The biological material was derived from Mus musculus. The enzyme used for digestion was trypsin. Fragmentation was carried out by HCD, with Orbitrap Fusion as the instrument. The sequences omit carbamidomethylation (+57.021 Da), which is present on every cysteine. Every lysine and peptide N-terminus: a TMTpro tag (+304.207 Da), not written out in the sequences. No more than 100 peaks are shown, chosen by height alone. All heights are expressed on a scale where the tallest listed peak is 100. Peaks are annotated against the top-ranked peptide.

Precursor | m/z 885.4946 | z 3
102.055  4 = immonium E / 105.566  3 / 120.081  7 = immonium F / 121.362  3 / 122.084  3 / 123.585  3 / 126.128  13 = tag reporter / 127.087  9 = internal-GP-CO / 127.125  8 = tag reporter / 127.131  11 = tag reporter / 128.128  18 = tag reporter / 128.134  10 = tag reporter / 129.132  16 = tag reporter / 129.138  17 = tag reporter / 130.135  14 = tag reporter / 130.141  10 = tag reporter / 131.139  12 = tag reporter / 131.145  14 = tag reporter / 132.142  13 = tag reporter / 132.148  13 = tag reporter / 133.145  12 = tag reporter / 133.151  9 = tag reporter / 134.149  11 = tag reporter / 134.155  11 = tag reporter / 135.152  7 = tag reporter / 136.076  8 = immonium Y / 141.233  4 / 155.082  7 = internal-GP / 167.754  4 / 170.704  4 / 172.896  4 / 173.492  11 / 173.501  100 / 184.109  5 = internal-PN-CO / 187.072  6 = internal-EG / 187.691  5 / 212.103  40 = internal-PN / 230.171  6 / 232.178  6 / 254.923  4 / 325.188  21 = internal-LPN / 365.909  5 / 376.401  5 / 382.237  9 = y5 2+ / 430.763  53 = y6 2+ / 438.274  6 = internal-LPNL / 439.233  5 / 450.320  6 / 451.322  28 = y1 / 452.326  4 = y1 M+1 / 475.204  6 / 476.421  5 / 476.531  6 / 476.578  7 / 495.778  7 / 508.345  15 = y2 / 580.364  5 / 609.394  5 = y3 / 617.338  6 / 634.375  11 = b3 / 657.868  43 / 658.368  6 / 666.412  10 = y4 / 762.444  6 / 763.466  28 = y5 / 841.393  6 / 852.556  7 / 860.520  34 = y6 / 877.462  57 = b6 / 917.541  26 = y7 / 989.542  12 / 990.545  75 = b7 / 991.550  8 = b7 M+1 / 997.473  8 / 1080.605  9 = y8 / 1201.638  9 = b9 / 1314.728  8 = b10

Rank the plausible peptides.
SLEGADLPNLLFYGPPGTGK [confident]